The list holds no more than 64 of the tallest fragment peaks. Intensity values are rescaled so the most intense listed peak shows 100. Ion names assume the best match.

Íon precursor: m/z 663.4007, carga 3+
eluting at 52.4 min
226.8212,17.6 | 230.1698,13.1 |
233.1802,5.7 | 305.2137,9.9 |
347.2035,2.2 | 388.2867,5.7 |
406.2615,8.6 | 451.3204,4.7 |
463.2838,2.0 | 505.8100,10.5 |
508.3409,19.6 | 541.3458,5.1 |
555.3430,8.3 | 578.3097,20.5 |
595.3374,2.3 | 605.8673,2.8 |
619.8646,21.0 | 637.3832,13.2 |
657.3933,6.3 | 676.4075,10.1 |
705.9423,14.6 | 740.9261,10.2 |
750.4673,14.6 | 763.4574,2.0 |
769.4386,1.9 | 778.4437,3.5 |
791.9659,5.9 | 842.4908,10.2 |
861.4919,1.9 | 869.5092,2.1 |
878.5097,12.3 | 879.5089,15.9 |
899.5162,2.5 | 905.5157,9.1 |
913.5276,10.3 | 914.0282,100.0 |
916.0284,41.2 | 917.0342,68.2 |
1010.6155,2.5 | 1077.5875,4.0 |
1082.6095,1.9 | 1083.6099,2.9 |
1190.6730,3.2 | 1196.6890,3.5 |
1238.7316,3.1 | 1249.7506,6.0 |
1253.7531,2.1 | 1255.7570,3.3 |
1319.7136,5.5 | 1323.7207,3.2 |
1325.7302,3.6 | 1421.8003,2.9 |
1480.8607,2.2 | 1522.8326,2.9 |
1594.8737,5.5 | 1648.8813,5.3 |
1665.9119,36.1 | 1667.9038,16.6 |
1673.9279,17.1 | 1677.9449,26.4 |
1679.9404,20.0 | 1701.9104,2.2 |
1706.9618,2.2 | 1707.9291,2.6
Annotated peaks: 451.3204: y1 +K(tmtpro) | 508.3409: y2 +G | 637.3832: y3 +E | 750.4673: y4 +L | 879.5089: y5 +E | 705.9423: y7^2 +K(tmtpro)V | 763.4574: y8^2 +D | 791.9659: y9^2 +G | 406.2615: b1 +(tmtpro)-T | 463.2838: b2 +G | 578.3097: b3 +D | 1010.6155: b4 +K(tmtpro) | 505.8100: b4^2 | 555.3430: b5^2 +V | 1238.7316: b6 +E | 619.8646: b6^2 | 676.4075: b7^2 +L | 1480.8607: b8 +E | 740.9261: b8^2 | 769.4386: b9^2 +G | 861.4919: y5-H2O | 657.3933: prec-H2O^3 | 305.2137: intact tag
Candidate peptides: {"(tmtpro)-TGDK(tmtpro)VELEGK(tmtpro)": "99%"}
Modifications: a TMTpro tag on the N-terminus, a TMTpro tag on K4 and a TMTpro tag on K10 | Molecular formula: C69[13C]21H153N15[15N]6O27 | Explained intensity: 30% | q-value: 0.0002 | Precursor neutral mass: 1987.180 Da

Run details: Proteolysis: trypsin. Acquisition was done on Orbitrap Fusion Lumos.